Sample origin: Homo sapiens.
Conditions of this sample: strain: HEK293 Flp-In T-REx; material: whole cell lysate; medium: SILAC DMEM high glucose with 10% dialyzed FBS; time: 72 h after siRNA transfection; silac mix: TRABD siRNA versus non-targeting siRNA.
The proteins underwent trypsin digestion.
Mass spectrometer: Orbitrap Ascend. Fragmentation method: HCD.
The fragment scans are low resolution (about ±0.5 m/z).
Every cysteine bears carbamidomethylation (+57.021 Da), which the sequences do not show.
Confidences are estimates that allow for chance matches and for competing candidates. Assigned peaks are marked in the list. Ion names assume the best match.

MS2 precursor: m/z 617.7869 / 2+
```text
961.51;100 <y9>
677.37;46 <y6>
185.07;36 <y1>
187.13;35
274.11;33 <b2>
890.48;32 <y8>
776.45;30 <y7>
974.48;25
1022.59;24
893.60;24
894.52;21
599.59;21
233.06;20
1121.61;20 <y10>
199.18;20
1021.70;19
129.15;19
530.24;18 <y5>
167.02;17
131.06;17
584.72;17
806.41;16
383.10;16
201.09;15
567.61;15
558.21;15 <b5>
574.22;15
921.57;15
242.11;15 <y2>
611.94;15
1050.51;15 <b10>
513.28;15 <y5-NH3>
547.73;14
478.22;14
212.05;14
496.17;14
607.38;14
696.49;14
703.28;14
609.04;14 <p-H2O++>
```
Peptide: ICANVFCGAGR(+10.01)
Certainty: near certain, 99%
Competing matches: none
PTMs: a heavy SILAC label on R11; Elemental formula: C44[13C]6H81N13[15N]4O15S2; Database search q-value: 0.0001; Source protein: Follistatin-related protein 1 (FSTL1, Q12841); Residues: 30-40